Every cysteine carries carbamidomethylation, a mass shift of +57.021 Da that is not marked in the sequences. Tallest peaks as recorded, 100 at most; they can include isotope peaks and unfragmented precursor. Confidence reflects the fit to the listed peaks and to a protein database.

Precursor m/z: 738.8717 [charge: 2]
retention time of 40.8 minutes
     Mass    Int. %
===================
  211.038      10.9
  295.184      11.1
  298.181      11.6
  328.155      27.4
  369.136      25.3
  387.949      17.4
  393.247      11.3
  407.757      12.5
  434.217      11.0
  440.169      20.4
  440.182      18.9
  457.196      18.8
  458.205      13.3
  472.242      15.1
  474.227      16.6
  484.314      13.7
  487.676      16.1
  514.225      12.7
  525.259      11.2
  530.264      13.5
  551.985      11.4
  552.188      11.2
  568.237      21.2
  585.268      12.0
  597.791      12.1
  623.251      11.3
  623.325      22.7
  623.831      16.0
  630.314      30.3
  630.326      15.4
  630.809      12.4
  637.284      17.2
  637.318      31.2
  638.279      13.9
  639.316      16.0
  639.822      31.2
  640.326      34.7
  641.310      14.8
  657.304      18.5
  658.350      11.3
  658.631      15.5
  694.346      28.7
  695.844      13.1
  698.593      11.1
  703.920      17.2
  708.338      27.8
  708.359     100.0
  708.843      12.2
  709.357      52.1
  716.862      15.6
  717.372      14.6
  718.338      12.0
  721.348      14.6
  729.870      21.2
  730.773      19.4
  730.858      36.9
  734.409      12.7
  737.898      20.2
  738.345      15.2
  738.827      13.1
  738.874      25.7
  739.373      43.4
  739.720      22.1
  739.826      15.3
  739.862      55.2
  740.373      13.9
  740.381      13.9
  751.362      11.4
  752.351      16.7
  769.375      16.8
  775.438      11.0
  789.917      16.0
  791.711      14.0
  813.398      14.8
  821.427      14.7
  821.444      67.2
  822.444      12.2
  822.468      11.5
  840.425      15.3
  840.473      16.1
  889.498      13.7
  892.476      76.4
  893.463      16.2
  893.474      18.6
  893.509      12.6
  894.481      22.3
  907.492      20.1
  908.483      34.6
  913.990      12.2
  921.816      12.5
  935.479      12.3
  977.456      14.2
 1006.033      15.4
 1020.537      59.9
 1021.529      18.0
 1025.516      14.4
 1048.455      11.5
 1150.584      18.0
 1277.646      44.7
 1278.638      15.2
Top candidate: AQQEQAIADEVFK (99%)
Modifications: none | Monoisotopic mass: 1475.7256 Da | Precursor mass error: +2.2 ppm | Explained intensity: 40% | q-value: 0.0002 | Protein match: Tetratricopeptide repeat protein (NEF87_004034, A0ABY6HYW2) | Protein's organism: Candidatus Lokiarchaeum | Precursor neutral mass: 1475.729 Da | Order not fixed by the main ion series: A1-Q2, D9-E10, V11-K13
What each peak is:
- 328.155: b3
- 393.247: y3
- 440.182: b4-NH3
- 457.196: b4
- 514.225: int(QQEQ)
- 568.237: b5-NH3
- 585.268: b5
- 630.314: y11-H2O 2+
- 637.318: y5
- 638.279: b6-H2O
- 639.316: y11 2+
- 694.346: y12-H2O 2+
- 708.359: y6
- 709.357: y6 M+1
- 729.870: prec-H2O 2+
- 738.874: prec 2+
- 739.373: prec 2+ M+1
- 751.362: b7-H2O
- 752.351: b7-NH3
- 769.375: b7
- 821.444: y7
- 822.444: y7 M+1
- 840.425: b8
- 892.476: y8
- 893.474: y8 M+1
- 1020.537: y9
- 1277.646: y11

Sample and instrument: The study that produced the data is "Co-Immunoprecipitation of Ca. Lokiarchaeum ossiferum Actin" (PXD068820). Material from Candidatus Lokiarchaeum ossiferum was analysed. Sample conditions: material: formaldehyde-crosslinked cell lysate; treatment: IgG beads (control); extract: immunoprecipitation, on-bead digest. Enzyme used for proteolysis: trypsin. Measurements were performed with timsTOF HT as the instrument.